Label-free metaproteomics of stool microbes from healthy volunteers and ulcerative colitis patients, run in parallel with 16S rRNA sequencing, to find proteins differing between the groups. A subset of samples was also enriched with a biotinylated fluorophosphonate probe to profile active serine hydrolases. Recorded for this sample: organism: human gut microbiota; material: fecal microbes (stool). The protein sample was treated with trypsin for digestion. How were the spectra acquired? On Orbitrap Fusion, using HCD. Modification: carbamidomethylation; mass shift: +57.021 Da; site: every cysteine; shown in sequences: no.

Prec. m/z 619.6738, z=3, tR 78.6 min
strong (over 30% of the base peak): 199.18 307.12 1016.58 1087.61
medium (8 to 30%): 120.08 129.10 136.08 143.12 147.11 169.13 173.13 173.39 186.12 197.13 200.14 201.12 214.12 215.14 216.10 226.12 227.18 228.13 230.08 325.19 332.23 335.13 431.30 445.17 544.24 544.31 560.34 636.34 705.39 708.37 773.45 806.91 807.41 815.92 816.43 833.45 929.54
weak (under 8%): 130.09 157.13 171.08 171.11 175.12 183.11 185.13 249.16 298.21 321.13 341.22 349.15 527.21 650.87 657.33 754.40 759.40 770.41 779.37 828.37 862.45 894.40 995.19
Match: LINTDNVASGVNVEVGKK
Certainty: very strong, 99%
PTMs: none | Theoretical neutral mass: 1856.0003 Da | Bond coverage: 12 of 17 | Precursor neutral mass: 1856.000 Da | Order not shown by the fragments: N6-V7, G10-V11, N12-V13, G16-K17
Fragment ions:
129.10 y1-H2O+
130.09 y1-NH3+
143.12 internal-VA-CO
147.11 y1+
171.11 internal-VA
186.12 internal-GK
199.18 a2+
200.14 internal-IN-CO
214.12 internal-NV
216.10 internal-NT
227.18 b2+
228.13 internal-IN
230.08 internal-DN
332.23 y3+
341.22 b3+
431.30 y4+
445.17 internal-NTDN
544.31 y11++
560.34 y5+
650.87 y13++
708.37 y14++
770.41 b7+
773.45 y7+
806.91 y16-H2O++
807.41 y16-NH3++
815.92 y16++
816.43 y16++ 13C
929.54 y9+
1016.58 y10+
1087.61 y11+